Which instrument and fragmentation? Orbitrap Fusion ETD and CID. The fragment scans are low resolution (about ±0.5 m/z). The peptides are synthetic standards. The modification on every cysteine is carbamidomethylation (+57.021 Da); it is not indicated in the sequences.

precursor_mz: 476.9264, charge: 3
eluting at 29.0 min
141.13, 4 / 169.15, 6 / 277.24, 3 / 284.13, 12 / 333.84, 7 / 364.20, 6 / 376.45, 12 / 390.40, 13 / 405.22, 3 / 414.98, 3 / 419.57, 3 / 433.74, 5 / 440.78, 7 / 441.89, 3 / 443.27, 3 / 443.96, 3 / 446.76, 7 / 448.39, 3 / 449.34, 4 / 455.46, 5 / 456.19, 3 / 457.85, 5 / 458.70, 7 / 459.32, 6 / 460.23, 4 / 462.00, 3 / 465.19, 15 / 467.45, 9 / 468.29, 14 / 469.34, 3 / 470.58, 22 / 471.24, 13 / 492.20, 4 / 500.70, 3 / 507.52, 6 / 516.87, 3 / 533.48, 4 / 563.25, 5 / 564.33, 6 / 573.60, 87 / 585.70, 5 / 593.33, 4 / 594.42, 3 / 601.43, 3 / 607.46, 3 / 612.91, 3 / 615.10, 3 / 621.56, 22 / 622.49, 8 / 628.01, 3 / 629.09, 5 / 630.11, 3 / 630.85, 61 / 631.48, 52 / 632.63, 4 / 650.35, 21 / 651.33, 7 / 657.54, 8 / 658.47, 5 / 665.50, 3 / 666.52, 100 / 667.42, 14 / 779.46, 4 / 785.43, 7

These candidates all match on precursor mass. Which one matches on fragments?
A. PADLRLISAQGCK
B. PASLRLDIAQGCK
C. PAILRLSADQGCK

The peptide is PADLRLISAQGCK (A). Matched ions (b and y): 17 for A, 9 for B and 9 for C.

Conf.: 0.99
Fragment ions: y12++ or b6 = 666.52, y10++ = 573.60, y11++ = 630.85, y6 = 650.35, p-H2O+++ = 471.24, b7++ = 390.40, b3 = 284.13, y6 13C = 651.33, b2 = 169.15, y3 = 364.20, y5 = 563.25, b7 = 779.46, y4 = 492.20, a2 = 141.13